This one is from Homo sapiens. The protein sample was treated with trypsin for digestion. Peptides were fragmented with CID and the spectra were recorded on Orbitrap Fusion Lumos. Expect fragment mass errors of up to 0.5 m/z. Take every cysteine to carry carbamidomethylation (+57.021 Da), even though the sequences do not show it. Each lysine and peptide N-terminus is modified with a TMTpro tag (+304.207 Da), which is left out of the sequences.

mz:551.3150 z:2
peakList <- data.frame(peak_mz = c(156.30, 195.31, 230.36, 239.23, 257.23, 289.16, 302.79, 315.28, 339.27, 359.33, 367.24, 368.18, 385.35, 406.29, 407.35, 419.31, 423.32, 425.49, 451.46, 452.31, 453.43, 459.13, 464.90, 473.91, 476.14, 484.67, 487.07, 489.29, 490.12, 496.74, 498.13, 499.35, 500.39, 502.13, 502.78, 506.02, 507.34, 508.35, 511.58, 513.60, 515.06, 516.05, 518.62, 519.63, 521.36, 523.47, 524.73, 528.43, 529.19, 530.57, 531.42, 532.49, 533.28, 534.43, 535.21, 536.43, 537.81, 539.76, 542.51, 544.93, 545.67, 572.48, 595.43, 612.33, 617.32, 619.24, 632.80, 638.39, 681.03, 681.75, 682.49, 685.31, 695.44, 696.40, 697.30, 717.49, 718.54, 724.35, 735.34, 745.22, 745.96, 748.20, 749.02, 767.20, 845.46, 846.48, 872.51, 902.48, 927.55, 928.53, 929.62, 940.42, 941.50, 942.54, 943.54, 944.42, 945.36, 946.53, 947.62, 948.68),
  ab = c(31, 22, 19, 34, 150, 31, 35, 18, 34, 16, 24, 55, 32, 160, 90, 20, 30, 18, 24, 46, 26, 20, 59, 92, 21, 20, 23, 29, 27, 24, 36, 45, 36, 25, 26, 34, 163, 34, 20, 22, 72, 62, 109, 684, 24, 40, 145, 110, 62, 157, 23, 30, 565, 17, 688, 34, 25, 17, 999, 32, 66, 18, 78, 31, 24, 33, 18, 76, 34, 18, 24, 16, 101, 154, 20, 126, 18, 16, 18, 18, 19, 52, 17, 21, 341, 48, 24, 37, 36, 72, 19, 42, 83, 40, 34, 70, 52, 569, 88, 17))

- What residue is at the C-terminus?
  H = histidine.

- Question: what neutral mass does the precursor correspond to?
  By the relation M = (m/z − 1.00728) × 2, M is 1100.615 Da.

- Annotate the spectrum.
  257.23 is y2, 385.35 is y3, 595.43 is y5, 696.40 is y6, 406.29 is b1, 507.34 is b2, 717.49 is b4, 845.46 is b5, 946.53 is b6, 367.24 is y3-H2O, 368.18 is y3-NH3, 489.29 is b2-H2O, 928.53 is b6-H2O, 542.51 is precursor-H2O²⁺, 508.35 is b2+i, 697.30 is y6+i, 718.54 is b4+i, 846.48 is b5+i, 947.62 is b6+i

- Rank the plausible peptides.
  TTPLQTH - 99%

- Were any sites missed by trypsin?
  None present.